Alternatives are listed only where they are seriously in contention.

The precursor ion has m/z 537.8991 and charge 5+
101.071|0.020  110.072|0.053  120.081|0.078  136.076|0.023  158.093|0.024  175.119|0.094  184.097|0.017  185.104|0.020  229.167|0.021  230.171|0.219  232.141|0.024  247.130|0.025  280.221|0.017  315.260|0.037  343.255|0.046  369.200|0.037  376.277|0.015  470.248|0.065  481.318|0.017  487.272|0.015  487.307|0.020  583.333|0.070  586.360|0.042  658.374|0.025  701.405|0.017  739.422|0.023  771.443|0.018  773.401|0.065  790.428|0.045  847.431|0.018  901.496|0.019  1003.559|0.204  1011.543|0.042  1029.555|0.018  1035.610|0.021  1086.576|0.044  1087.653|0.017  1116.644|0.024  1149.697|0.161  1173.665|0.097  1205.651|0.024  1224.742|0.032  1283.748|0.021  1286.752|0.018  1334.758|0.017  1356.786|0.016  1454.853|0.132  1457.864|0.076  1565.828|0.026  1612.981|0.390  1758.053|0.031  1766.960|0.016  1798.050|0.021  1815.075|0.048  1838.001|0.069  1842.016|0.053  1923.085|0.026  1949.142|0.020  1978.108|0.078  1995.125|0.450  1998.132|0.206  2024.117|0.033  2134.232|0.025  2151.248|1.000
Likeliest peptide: ISGGNDK[TMT6plex]QGFPMK[TMT6plex]QGVLTHGR - fairly confident, 90%
Chemical formula: C111[13C]8H195N33[15N]2O33S
Theoretical neutral mass: 2684.4586 Da
Mass error: +0.2 ppm
Share of listed intensity explained: 19%
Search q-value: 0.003
Measured neutral mass: 2684.459 Da
Order not shown by the fragments: I1-K7, F10-M12, K13-Q14, G15-V16
Fragment assignments:
- 101.071: immonium Q
- 110.072: immonium H
- 120.081: immonium F
- 158.093: y1-NH3
- 175.119: y1
- 185.104: y3++
- 230.171: intact tag
- 232.141: y2
- 369.200: y3
- 470.248: y4
- 583.333: y5
- 739.422: y7
- 901.496: b7
- 1011.543: b8-H2O
- 1029.555: b8
- 1086.576: b9
- 1224.742: y9
- 1766.960: y14-H2O

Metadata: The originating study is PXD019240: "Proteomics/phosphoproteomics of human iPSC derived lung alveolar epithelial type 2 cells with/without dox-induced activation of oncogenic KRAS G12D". The sample was taken from Homo sapiens. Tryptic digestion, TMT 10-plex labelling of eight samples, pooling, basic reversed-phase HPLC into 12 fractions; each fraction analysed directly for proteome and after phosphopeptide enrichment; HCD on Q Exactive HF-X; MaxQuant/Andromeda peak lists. Sample conditions: strain: iPSC line with NKX2-1 GFP and SFTPC tdTomato reporters; material: iPSC-derived alveolar epithelial type 2 cells; genotype: doxycycline-inducible KRAS G12D in AAVS1; extract: whole proteome; tmt mix: doxycycline vs vehicle. Digestion: trypsin. Instrument | Q Exactive HF-X. Charge deconvolution was applied to those fragments whose charge was readable.